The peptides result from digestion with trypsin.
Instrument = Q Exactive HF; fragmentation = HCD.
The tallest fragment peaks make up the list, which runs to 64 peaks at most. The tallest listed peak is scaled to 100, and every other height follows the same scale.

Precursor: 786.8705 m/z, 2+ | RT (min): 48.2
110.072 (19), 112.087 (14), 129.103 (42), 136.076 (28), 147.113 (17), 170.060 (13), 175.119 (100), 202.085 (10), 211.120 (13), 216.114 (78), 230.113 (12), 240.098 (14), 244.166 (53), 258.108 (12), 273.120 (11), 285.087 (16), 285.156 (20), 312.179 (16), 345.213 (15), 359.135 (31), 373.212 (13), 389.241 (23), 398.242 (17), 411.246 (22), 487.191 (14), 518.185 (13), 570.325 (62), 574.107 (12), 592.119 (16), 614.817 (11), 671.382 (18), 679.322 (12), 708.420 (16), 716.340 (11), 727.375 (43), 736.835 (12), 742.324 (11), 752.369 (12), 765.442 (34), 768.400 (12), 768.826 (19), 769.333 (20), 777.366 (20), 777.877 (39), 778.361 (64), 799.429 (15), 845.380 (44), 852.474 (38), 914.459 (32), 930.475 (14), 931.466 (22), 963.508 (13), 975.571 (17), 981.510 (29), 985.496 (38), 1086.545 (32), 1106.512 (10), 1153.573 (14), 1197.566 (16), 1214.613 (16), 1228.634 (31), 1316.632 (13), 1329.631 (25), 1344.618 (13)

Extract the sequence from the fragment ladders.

The precursor's neutral mass is 1571.726 Da, given m/z 786.8705 and charge 2+.

The y ladder begins at 19.018 (water plus a proton) and is read from the C-terminus:
y1 147.113: +128.095 = K
y2 244.166: +97.053 = P
y3 345.213: +101.047 = T
y(n) 570.325: +225.112 = maybe P + Q; order not shown
y(n) 799.429: +229.104 = maybe Q + T; order not shown
y(n) 914.459: +115.030 = D
y(n) 985.496: +71.037 = A
y(n) 1086.545: +101.049 = T
y(n) 1214.613: +128.068 = Q
y(n) 1329.631: +115.018 = D
Subtracting the last y ion from MH+: 243.10 = maybe D + K, or D + Q, or E + N, or G + W; order not shown

b ladder, starting at 1.007 for a proton, read from the N-terminus:
b(n) 359.135: +358.128 = an unread stretch
b(n) 487.191: +128.056 = Q

Reading, N- to C-terminus: [gap 243.10]DQTAD[gap 229.104][gap 225.112]TPK (unresolved stretches are given as masses).

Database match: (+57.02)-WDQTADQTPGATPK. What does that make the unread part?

243.10 = (+57.02)-W (calculated 243.101)
229.104 = QT (calculated 229.106)
225.112 = PGA (calculated 225.111)
Total: 1571.722 Da calculated, 1571.726 Da from the precursor.

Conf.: good, 90%
Fragment matches: 129.103 -> y1-H2O+ | 147.113 -> y1+ | 216.114 -> a1+ | 230.113 -> int GAT | 244.166 -> y2+ | 345.213 -> y3+ | 359.135 -> b2+ | 398.242 -> y4-H2O+ | 487.191 -> b3+ | 570.325 -> y6+ | 778.361 -> p-NH3++ | 799.429 -> y8+ | 914.459 -> y9+ | 985.496 -> y10+ | 1086.545 -> y11+ | 1197.566 -> y12-NH3+ | 1214.613 -> y12+ | 1329.631 -> y13+